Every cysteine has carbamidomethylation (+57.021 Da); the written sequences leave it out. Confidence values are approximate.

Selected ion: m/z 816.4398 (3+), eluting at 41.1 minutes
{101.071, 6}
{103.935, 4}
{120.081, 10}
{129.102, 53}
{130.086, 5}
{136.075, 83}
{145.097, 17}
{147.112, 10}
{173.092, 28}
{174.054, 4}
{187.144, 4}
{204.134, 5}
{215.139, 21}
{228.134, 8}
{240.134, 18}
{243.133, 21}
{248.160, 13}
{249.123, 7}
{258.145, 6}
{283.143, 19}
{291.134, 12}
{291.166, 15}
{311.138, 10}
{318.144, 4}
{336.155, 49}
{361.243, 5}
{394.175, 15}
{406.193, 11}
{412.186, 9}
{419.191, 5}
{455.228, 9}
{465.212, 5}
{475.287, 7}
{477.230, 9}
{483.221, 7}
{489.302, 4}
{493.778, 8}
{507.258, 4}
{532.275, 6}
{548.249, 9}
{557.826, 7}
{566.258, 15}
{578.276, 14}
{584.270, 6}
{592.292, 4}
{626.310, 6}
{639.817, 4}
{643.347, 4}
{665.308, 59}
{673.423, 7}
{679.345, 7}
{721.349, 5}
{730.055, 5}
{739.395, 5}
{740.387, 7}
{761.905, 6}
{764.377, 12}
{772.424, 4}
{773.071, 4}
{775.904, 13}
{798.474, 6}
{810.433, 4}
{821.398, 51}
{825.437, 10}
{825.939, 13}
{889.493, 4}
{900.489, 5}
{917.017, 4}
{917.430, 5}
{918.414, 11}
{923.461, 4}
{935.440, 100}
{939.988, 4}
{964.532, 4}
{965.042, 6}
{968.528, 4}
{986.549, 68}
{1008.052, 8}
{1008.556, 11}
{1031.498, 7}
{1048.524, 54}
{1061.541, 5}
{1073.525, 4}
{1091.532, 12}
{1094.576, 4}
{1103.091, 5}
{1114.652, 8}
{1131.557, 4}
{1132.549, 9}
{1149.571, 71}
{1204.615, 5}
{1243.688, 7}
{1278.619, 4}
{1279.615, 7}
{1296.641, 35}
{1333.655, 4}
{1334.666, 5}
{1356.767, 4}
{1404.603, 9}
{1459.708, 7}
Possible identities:
1. IEW(kyn)SKNETVIEKPTDALQITK (high, 90%)
PTMs: oxidation to kynurenine on W3
Formula: C108H179N27O37
Precursor mass error: +0.8 ppm
Intensity explained: 25%
Bonds covered: 15 of 20
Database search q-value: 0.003
Protein match: Titin (TTN, Q8WZ42)
Position in protein: 16357-16377
Organism: Homo sapiens
Peak annotations: {"101.071": "imm(Q)", "129.102": "y1-H2O+", "130.086": "y1-NH3+", "147.112": "y1+", "215.139": "a2+", "243.133": "b2+", "248.160": "y2+", "361.243": "y3+", "489.302": "y4+", "493.778": "y9++", "557.826": "y10++", "673.423": "y6+", "810.433": "precursor-H2O+++", "889.493": "y8+", "900.489": "y16++", "923.461": "b16++", "964.532": "y17++", "965.042": "y17++ isotope", "986.549": "y9+", "1008.052": "y18++", "1008.556": "y18++ isotope", "1073.525": "b9-H2O+", "1091.532": "b9+", "1094.576": "y19-NH3++", "1103.091": "y19++", "1114.652": "y10+", "1204.615": "b10+", "1243.688": "y11+", "1333.655": "b11+", "1334.666": "b11+ isotope", "1356.767": "y12+"}

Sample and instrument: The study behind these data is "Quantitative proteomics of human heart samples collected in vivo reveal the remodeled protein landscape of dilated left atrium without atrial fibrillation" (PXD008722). The sample analysed here came from Homo sapiens. Experimental condition: material: right atrium biopsy; clinical group: mitral valve regurgitation; fraction: 8. Enzyme: trypsin. Which instrument and fragmentation? Q Exactive and HCD.